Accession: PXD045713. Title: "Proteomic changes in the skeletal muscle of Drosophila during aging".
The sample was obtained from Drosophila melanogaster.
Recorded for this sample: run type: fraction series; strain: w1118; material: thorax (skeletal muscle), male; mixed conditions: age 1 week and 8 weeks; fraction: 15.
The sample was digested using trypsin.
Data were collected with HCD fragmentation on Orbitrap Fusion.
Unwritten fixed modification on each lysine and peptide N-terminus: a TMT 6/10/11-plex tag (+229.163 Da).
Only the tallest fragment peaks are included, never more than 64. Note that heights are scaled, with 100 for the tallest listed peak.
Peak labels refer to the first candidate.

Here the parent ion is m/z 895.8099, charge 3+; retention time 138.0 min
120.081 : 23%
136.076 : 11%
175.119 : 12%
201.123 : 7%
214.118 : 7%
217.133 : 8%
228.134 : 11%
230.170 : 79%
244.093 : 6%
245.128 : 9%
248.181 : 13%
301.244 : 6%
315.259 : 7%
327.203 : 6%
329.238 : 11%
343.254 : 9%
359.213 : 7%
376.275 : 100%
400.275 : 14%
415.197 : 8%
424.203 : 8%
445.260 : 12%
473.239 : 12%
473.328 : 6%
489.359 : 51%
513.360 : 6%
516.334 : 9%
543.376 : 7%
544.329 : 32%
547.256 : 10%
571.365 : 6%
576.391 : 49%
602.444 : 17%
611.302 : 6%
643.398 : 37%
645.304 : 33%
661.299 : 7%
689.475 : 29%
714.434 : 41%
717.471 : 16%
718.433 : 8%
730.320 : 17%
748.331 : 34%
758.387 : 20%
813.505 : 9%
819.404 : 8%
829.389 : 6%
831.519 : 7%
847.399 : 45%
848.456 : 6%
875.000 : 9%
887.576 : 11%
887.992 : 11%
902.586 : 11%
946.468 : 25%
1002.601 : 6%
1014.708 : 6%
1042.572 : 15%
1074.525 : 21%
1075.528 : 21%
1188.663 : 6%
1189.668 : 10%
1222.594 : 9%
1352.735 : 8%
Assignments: 376.275 -> y1+ +K | 489.359 -> y2+ +L | 602.444 -> y3+ +I | 717.471 -> y4+ +D | 887.576 -> y6+ +GL | 1002.601 -> y7+ +D | 1188.663 -> y9+ +GE | 547.256 -> b3+ +DSD | 661.299 -> b4+ +N | 748.331 -> b5+ +S | 847.399 -> b6+ +V | 946.468 -> b7+ +V | 1074.525 -> b8+ +Q | 730.320 -> b5-H2O+ | 829.389 -> b6-H2O+ | 819.404 -> a6+ | 327.203 -> int. VVQ | 120.081 -> imm F | 136.076 -> imm Y | 230.170 -> tag ion | 1075.528 -> b8+ M+1
ID: DSDNSVVQFLYGEDGLDILK
Chance of being right: 0.99
Elemental formula: C114[13C]8H191N25[15N]2O40
Precursor error: +4.8 ppm
Bond coverage: 13 of 19
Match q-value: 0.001
Precursor neutral mass: 2684.408 Da
Stretches of unproven order: D1-D3, F9-Y11, G12-E13, G15-L16